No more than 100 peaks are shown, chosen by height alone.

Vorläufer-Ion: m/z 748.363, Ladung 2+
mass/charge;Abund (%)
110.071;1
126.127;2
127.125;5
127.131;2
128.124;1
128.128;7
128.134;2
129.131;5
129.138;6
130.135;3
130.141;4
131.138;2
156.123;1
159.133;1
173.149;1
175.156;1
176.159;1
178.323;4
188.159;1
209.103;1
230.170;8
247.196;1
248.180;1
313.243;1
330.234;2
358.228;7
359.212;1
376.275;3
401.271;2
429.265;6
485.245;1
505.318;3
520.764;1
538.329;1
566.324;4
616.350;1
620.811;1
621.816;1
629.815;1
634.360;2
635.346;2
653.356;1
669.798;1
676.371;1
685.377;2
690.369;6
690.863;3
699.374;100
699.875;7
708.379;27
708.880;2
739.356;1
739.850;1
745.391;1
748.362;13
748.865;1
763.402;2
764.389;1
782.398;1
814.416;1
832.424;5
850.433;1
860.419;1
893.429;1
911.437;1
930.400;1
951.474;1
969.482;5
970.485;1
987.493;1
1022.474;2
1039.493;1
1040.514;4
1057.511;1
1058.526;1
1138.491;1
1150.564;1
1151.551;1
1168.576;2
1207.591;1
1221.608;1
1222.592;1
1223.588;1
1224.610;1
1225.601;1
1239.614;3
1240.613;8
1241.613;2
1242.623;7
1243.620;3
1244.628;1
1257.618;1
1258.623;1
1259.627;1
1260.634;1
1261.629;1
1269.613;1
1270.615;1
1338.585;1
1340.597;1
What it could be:
1. (+229.16)-QAHS(+79.97)EEEK(+229.16)	confident
PTMs: a TMT 6/10/11-plex tag on the N-terminus, phosphorylation on S4 and a TMT 6/10/11-plex tag on K8 | Elemental formula: C54[13C]8H101N14[15N]2O24P | Monoisotopic mass: 1494.7121 Da | Share of listed intensity explained: 70% | Cleavages seen: 7 of 7 | Protein match: Histidine-rich calcium-binding protein (Hrc, Q9WVE4) | Position in protein: 539-546 | Observed mass: 1494.711 Da
Marked peaks:
  110.071 immonium H
  126.127 reporter
  127.125 reporter
  127.131 reporter
  128.124 reporter
  128.128 reporter
  128.134 reporter
  129.131 reporter
  129.138 reporter
  130.135 reporter
  130.141 reporter
  131.138 reporter
  209.103 AH internal
  230.170 whole tag
  330.234 a1+
  358.228 b1+
  376.275 y1+
  401.271 a2+
  429.265 b2+
  485.245 y6-H3PO4++
  505.318 y2+
  520.764 y7-H3PO4++
  538.329 a3+
  566.324 b3+
  616.350 y3-H2O+
  634.360 y3+
  635.346 b4-H3PO4+
  699.374 parent-H3PO4++
  699.875 parent-H3PO4++ iso1
  739.356 parent-H2O++
  745.391 y4-H2O+
  748.362 parent++
  748.865 parent++ iso1
  763.402 y4+
  764.389 b5-H3PO4+
  832.424 y5-H3PO4+
  893.429 b6-H3PO4+
  930.400 y5+
  969.482 y6-H3PO4+
  970.485 y6-H3PO4+ iso1
  1022.474 b7-H3PO4+
  1040.514 y7-H3PO4+
  1138.491 y7+

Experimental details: The origin of the sample is Mus musculus. Recorded for this sample: strain: C57BL/6J; material: quadriceps muscle; extract: TiO2 phosphopeptide enrichment (acetyl-lysine flow-through); sex: female; mixed groups: young, aged, aged + Corylin, pooled reference. The digestion used trypsin. MS used: Orbitrap Fusion Lumos.